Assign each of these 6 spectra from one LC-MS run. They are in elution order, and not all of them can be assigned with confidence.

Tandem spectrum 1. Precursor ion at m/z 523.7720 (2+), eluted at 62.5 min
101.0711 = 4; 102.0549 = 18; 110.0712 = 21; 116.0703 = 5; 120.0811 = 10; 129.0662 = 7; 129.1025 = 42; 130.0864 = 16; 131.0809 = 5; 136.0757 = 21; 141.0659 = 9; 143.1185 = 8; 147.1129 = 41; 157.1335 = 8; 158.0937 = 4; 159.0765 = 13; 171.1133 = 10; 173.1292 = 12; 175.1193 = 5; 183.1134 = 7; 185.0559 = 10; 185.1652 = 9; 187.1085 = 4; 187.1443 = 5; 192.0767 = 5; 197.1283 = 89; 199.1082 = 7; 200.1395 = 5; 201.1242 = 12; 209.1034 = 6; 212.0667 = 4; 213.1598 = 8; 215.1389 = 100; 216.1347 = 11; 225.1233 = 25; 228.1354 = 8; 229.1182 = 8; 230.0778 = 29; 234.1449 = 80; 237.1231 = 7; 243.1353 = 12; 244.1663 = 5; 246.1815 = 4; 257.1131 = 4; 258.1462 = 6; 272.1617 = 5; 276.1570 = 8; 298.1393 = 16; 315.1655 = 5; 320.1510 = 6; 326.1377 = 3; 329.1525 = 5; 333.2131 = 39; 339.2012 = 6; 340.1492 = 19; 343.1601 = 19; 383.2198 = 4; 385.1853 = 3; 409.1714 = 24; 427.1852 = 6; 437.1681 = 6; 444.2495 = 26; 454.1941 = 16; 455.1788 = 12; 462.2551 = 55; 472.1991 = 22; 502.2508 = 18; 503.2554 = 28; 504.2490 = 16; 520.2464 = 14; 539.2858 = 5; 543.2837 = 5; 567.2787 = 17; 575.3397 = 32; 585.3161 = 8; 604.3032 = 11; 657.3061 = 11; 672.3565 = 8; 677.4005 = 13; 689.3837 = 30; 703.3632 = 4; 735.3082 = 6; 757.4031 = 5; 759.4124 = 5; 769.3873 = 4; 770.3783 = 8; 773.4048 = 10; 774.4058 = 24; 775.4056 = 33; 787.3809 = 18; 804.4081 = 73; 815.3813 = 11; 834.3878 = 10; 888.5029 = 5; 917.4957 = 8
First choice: ELDNIEVSK
Est. probability: 99%
Other candidates: none close
Taxon: Saccharomyces cerevisiae
Precursor neutral mass: 1045.529 Da
Fragment assignments: 147.1129: y1+, 234.1449: y2+, 333.2131: y3+, 462.2551: y4+, 575.3397: y5+, 689.3837: y6+, 804.4081: y7+, 917.4957: y8+, 243.1353: b2+, 472.1991: b4+, 129.1025: y1-H2O+, 130.0864: y1-NH3+, 216.1347: y2-H2O+, 444.2495: y4-H2O+, 672.3565: y6-NH3+, 787.3809: y7-NH3+, 225.1233: b2-H2O+, 340.1492: b3-H2O+, 454.1941: b4-H2O+, 455.1788: b4-NH3+, 567.2787: b5-H2O+, 102.0549: a1+, 215.1389: a2+, 187.1085: internal VS, 200.1395: internal NI-CO, 201.1242: internal LD-CO, 228.1354: internal NI, 229.1182: internal LD, 230.0778: internal DN, 343.1601: internal LDN

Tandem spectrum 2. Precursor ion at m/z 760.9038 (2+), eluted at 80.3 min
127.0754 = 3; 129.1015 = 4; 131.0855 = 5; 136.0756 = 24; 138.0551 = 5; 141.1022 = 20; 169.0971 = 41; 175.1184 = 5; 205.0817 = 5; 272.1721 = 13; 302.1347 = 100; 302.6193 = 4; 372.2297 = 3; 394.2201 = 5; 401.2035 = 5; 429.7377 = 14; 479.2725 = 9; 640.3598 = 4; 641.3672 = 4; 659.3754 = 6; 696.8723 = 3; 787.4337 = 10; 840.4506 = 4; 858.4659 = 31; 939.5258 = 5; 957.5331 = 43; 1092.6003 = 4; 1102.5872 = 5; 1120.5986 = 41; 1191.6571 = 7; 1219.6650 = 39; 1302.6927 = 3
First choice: KGSVTSVQAVYVPAD
Est. probability: 99%
Other candidates: none close
Taxon: Saccharomyces cerevisiae
Precursor neutral mass: 1519.793 Da
Fragment assignments: 205.0817: y2+, 302.1347: y3+, 401.2035: y4+, 372.2297: b4+, 659.3754: b7+, 787.4337: b8+, 394.2201: b8++, 858.4659: b9+, 429.7377: b9++, 957.5331: b10+, 479.2725: b10++, 1120.5986: b11+, 1219.6650: b12+, 169.0971: b2-NH3+, 641.3672: b7-H2O+, 840.4506: b9-H2O+, 939.5258: b10-H2O+, 1102.5872: b11-H2O+, 1092.6003: a11+, 136.0756: imm(Y)

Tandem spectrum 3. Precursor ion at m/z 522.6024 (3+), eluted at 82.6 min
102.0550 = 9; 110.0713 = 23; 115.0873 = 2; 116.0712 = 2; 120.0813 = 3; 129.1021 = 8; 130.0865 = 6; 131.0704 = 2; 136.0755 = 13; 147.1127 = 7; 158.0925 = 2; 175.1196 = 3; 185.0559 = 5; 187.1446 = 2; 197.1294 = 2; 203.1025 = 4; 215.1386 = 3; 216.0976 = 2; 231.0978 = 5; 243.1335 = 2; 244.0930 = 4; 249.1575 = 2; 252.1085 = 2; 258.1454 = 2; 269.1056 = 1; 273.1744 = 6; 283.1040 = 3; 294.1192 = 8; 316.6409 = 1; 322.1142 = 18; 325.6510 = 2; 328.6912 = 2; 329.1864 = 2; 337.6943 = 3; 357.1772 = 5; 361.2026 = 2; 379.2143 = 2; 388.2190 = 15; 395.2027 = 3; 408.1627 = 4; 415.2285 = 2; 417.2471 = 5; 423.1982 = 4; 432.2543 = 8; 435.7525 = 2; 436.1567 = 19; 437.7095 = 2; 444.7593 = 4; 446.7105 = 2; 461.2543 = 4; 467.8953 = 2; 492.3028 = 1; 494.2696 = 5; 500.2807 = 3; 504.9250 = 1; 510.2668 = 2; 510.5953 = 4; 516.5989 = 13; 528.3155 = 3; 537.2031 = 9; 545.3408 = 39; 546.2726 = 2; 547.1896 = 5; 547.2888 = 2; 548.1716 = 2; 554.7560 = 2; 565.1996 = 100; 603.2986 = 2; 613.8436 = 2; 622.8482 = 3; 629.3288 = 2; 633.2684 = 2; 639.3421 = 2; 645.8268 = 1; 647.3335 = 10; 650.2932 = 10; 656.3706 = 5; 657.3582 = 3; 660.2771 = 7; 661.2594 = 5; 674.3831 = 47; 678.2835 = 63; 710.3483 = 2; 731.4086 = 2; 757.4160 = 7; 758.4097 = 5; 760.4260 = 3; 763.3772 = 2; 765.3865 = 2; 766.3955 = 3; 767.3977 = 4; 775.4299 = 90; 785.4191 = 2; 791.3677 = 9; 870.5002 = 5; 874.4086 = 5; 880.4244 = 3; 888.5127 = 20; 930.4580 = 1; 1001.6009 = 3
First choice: SN(-nh3)HNELLTEIREK
Est. probability: 70%
Other candidates: none close
Precursor neutral mass: 1564.785 Da
Fragment assignments: 147.1127: y1+, 432.2543: y3+, 545.3408: y4+, 273.1744: y4++, 674.3831: y5+, 337.6943: y5++, 775.4299: y6+, 388.2190: y6++, 888.5127: y7+, 444.7593: y7++, 1001.6009: y8+, 622.8482: y10++, 461.2543: y11+++, 185.0559: b2+, 322.1142: b3+, 436.1567: b4+, 565.1996: b5+, 283.1040: b5++, 678.2835: b6+, 791.3677: b7+, 446.7105: b8++, 645.8268: b11++, 710.3483: b12++, 129.1021: y1-H2O+, 130.0865: y1-NH3+, 258.1454: y2-H2O+, 415.2285: y3-NH3+, 528.3155: y4-NH3+, 656.3706: y5-H2O+, 657.3582: y5-NH3+, 328.6912: y5-H2O++, 329.1864: y5-NH3++, 757.4160: y6-H2O+, 758.4097: y6-NH3+, 379.2143: y6-H2O++, 870.5002: y7-H2O+, 435.7525: y7-H2O++, 492.3028: y8-H2O++, 613.8436: y10-H2O++, 547.1896: b5-H2O+, 548.1716: b5-NH3+, 660.2771: b6-H2O+, 661.2594: b6-NH3+, 874.4086: b8-H2O+, 437.7095: b8-H2O++, 294.1192: a3+, 408.1627: a4+, 537.2031: a5+, 650.2932: a6+, 763.3772: a7+, 516.5989: parent-H2O+++, 187.1446: internal LT-CO, 197.1294: internal LT-H2O, 203.1025: internal TE-CO, 215.1386: internal LT, 216.0976: internal NE-CO, 231.0978: internal TE, 243.1335: internal EL, 244.0930: internal NE, 252.1085: internal HN, 357.1772: internal NEL, 500.2807: internal TEIR, 102.0550: imm(E), 110.0713: imm(H)

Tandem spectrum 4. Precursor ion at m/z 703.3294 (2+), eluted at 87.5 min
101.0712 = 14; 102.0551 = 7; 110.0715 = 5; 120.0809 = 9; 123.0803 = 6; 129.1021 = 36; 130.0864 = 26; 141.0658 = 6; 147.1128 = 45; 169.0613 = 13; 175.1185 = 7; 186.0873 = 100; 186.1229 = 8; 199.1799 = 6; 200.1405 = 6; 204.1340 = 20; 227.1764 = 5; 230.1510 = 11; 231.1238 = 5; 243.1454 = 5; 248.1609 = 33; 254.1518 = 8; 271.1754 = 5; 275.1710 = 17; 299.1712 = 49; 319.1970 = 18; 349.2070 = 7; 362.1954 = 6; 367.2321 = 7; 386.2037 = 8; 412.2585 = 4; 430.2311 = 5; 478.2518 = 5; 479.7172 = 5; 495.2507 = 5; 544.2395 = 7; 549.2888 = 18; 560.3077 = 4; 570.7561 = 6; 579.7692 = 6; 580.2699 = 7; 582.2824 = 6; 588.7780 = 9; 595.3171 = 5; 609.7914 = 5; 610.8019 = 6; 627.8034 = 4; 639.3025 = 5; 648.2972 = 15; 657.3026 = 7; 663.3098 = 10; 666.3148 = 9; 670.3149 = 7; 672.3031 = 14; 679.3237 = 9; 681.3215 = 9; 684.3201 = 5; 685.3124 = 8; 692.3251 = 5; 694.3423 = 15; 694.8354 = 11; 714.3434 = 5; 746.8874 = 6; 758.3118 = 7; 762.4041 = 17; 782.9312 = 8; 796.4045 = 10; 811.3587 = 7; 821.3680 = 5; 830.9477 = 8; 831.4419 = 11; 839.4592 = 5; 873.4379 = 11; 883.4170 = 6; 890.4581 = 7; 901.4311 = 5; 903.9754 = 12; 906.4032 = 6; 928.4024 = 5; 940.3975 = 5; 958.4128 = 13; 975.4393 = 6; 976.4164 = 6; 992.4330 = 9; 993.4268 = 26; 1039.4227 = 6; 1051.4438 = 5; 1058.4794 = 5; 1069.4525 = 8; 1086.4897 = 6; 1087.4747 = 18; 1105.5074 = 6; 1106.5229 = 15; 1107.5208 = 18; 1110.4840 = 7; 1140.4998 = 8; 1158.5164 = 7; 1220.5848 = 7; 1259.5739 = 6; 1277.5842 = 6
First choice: no peptide assigned
Precursor neutral mass: 1404.644 Da

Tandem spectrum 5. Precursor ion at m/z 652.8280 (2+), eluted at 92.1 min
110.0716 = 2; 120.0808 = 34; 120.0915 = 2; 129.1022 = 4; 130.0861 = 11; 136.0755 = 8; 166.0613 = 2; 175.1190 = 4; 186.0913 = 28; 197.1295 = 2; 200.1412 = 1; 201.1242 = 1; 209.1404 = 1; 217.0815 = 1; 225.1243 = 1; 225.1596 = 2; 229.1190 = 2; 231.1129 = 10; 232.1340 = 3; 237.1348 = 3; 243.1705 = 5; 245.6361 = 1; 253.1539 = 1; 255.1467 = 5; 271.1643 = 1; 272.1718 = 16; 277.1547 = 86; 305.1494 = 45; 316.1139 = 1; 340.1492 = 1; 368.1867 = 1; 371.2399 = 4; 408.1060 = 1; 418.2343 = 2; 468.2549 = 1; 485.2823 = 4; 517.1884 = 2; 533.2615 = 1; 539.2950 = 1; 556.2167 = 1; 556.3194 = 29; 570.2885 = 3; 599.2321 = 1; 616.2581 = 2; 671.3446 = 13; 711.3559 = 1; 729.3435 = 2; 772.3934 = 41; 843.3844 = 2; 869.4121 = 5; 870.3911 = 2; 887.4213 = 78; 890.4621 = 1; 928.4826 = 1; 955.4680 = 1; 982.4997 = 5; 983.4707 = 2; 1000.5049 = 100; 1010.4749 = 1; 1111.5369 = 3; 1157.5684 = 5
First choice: no peptide assigned
Precursor neutral mass: 1303.641 Da

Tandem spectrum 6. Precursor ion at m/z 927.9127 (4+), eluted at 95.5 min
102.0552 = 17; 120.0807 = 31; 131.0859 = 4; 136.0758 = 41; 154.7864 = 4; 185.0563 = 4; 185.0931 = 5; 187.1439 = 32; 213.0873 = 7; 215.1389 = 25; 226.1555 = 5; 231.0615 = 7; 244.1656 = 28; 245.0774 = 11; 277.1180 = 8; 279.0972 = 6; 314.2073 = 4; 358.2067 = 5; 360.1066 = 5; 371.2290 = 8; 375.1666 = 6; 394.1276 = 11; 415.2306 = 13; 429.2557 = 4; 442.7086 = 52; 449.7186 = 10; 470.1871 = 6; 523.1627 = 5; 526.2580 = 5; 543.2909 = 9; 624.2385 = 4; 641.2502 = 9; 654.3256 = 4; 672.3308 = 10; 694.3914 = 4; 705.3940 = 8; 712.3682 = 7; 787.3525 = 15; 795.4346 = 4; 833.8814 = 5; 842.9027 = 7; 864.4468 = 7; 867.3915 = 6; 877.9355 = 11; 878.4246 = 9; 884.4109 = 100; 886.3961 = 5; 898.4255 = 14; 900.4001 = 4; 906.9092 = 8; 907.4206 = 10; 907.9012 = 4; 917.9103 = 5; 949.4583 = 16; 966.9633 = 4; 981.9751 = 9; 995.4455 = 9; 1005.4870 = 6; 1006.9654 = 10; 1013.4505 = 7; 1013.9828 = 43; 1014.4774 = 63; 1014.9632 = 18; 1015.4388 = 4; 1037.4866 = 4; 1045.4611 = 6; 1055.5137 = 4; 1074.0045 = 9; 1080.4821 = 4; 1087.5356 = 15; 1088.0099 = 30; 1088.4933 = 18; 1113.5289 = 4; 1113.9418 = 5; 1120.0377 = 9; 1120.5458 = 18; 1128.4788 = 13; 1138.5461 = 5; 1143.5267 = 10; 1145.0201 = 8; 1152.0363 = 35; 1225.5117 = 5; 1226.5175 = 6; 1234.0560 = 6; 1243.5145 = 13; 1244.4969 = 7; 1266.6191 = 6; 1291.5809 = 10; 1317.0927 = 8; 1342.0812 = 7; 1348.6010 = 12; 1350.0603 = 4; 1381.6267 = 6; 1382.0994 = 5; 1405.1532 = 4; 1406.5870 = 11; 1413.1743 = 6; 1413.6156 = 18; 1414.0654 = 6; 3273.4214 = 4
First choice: TLVGVSHTNEEVRNM(ox)AE(me)EFEYDDEPDEQGNPK
Est. probability: 75%
Other candidates: none close
Precursor neutral mass: 3707.622 Da
Fragment assignments: 244.1656: y2+, 358.2067: y3+, 415.2306: y4+, 543.2909: y5+, 672.3308: y6+, 787.3525: y7+, 884.4109: y8+, 442.7086: y8++, 1013.4505: y9+, 1128.4788: y10+, 1243.5145: y11+, 1406.5870: y12+, 215.1389: b2+, 314.2073: b3+, 371.2290: b4+, 694.3914: b7+, 795.4346: b8+, 1266.6191: b12+, 877.9355: b16++, 949.4583: b17++, 1013.9828: b18++, 1152.0363: b20++, 1348.6010: b23++, 226.1555: y2-H2O+, 526.2580: y5-NH3+, 654.3256: y6-H2O+, 867.3915: y8-NH3+, 995.4455: y9-H2O+, 1225.5117: y11-H2O+, 1143.5267: b20-NH3++, 187.1439: a2+, 185.0931: internal PD-CO, 213.0873: internal PD, 231.0615: internal DD, 245.0774: internal DE, 277.1180: internal EF, 279.0972: internal YD, 360.1066: internal DDE, 394.1276: internal YDD, 470.1871: internal PDEQ, 641.2502: internal PDEQGN, 102.0552: imm(E), 120.0807: imm(F), 136.0758: imm(Y), 1014.4774: b18++ M+1, 1226.5175: y11-H2O+ M+1

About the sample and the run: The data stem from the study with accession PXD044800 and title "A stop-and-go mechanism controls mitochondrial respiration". The sample comes from Saccharomyces cerevisiae. The study asks how assembly of respiratory complex IV and ATP synthase (complex V) is coordinated in yeast mitochondria, identifying the protein Mra1 as a brake on complex IV assembly. Mitochondria from wild-type and knockout yeast were analysed by complexome profiling (blue-native gel slices) and by differential label-free proteomics of triplicate mitochondrial preparations. Mitochondria solubilised in digitonin for blue-native PAGE slices, or in Laemmli buffer for SDS-PAGE sections; in-gel tryptic digestion; nano-LC C18 reversed phase; Orbitrap Exploris 480, positive mode, data-dependent HCD MS/MS, label-free. Conditions of this sample: material: mitochondria. Protease used: trypsin. Data were collected on Orbitrap Exploris 480.